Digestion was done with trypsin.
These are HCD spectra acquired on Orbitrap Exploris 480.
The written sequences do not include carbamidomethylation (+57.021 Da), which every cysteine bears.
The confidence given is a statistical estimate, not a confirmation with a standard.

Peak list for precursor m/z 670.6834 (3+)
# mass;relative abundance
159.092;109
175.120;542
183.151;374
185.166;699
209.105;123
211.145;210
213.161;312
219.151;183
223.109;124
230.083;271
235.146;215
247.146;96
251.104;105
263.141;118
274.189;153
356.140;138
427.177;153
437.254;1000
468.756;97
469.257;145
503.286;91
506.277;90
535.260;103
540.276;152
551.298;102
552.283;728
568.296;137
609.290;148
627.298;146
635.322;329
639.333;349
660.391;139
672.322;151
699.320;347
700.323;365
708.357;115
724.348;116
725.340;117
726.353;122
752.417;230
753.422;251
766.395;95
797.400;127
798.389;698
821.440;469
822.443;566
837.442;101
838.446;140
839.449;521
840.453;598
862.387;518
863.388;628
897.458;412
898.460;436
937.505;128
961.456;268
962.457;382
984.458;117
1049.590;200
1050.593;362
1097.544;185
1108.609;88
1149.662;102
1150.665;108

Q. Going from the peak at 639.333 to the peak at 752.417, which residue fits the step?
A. The peaks are 113.084 apart, matching leucine or isoleucine (L/I) with residue mass 113.084.

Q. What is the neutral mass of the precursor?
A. Neutral mass: 2009.028 Da; formula: (m/z − 1.00728) × 3.

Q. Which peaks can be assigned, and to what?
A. y1 +R 175.120; y2 +V 274.189; y3 +Y 437.254; y4 +N(deam) 552.283; y5 +M(ox) 699.320; y6 +Y 862.387; y7 +V 961.456; b2 +IV 213.161; b5 +SMH 568.296; b6 +A 639.333; b7 +L 752.417; b8 +S 839.449; b9^2 +P 468.756; b10 +I 1049.590; y4-NH3 535.260; y5-CH4SO 635.322; y6-CH4SO 798.389; y7-CH4SO 897.458; b8-H2O 821.440; a2 185.166; SMH internal 356.140; SMHA internal 427.177; y7-CH4SO isotope 898.460

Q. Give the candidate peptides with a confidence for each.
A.
* IVSMHALSPIVYM(ox)N(deam)YVR (very high)

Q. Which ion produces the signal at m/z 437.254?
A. m/z 437.254 corresponds to y3, i.e. the last 3 residues (YVR), charge 1+.